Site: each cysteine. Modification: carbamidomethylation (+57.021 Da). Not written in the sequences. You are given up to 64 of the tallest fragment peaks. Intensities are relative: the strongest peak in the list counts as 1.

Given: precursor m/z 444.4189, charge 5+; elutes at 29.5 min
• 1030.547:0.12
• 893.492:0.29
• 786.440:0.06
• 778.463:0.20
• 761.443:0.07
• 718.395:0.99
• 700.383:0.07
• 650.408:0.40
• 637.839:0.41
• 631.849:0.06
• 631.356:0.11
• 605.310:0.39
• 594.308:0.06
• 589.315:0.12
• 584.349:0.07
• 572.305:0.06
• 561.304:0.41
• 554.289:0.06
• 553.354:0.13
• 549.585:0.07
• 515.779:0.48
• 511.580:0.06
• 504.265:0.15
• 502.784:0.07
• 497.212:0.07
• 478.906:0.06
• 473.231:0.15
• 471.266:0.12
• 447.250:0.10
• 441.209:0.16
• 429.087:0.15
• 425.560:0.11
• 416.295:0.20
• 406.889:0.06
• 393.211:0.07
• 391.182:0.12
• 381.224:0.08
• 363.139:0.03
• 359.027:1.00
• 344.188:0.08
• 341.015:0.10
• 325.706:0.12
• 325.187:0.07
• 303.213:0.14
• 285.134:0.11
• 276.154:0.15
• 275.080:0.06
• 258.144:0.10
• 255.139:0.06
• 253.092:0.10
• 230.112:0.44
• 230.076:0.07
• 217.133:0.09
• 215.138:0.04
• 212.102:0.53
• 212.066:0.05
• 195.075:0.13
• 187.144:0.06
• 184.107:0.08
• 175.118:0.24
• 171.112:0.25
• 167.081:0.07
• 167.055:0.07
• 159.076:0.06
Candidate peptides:
1. TQPNLDNCPFHDQPHLKR picked at isotope +1 (90%)
Elemental formula: C95H145N31O29S
Explained intensity: 48%
Backbone bonds with an ion: 14 of 17
Species: Homo sapiens
Observed mass: 2217.058 Da (M+1 peak)
Stretches of unproven order: T1-Q2, P3-N4, D6-N7
Identified fragments: 212.102: b2-H2O, 515.779: y8^2, 230.112: b2, 637.839: y10^2, 650.408: y5, 893.492: y7, 175.118: y1, 778.463: y6, 416.295: y3, 441.209: b4, 303.213: y2, 553.354: y4, 589.315: y9^2, 1030.547: y8, 325.706: y5^2, 285.134: FH internal, 425.560: y10^3, 253.092: HD internal, 447.250: y7^2, 344.188: y8^3, 381.224: y6-NH3^2, 325.187: PNL internal, 230.076: DN internal, 761.443: y6-NH3, 393.211: y9^3, 497.212: PFHD internal, 554.289: b5, 478.906: y11^3, 275.080: NC internal

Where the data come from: The sample comes from Homo sapiens. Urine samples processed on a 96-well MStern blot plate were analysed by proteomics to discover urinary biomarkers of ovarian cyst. The sample: material: urine; method: MStern blot, Q Exactive, 75 min gradient, DDA. Peptides were produced with trypsin as the protease. Which fragmentation method? HCD.